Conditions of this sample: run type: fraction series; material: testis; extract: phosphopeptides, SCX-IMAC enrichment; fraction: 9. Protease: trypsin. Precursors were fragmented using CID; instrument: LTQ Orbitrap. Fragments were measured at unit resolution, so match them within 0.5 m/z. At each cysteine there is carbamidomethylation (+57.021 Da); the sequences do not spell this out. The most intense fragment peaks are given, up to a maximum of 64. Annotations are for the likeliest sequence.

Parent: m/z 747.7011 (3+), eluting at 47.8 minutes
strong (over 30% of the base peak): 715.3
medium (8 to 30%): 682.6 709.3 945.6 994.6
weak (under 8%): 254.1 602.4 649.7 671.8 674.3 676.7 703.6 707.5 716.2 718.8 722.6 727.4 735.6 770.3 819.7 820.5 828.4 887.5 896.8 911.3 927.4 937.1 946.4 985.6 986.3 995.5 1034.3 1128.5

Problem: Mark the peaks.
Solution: 602.4 = y6, 671.8 = y13++, 735.6 = y14++ +Q, 994.6 = y18++, 820.5 = b14++, 945.6 = y18-H3PO4++

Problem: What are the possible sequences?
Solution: {"RPS[+79.9663]ALS[+79.9663]QGRGQDLLGTVGIR": "secure"}

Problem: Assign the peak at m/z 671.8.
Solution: Ion y13++ is the peak at m/z 671.8: the last 13 residues (GRGQDLLGTVGIR), charge 2+.